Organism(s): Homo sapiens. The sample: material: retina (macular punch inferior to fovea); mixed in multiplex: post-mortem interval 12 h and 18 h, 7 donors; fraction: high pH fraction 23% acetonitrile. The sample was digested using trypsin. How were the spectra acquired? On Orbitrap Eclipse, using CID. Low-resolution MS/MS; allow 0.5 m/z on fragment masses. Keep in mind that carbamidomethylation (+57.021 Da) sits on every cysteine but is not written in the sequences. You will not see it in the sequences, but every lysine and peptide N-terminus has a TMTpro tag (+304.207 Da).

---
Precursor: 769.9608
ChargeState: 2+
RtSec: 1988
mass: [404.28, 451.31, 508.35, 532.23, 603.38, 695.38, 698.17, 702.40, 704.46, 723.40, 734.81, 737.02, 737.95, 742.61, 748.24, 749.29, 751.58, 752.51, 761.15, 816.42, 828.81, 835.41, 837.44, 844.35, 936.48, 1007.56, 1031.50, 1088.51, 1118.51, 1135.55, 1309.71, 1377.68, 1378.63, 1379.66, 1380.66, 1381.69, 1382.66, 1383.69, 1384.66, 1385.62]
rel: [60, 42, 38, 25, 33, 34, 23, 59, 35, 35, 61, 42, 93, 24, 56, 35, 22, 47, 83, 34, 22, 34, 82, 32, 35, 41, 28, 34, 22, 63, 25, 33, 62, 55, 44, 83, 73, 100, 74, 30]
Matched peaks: y1 +K = 451.31, y2 +G = 508.35, y4 +SQ = 723.40, y5 +N = 837.44, y6 +V = 936.48, y7 +A = 1007.56, y8 +Q = 1135.55, b1 +V = 404.28, b2 +Q = 532.23, b3 +A = 603.38, b4 +V = 702.40, b5 +N = 816.42, b7 +SQ = 1031.50, b8 +G = 1088.51, y8-NH3 = 1118.51, p-H2O++ = 761.15
Rank 1: VQAVNSQGK
Conf.: near certain
Mods: only the fixed ones | Chemical formula: C54[13C]14H117N15[15N]4O20 | Mass error: -0.2 ppm | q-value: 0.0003 | Organism: Homo sapiens | Precursor neutral mass: 1537.907 Da | Residues the ladder does not order: S6-Q7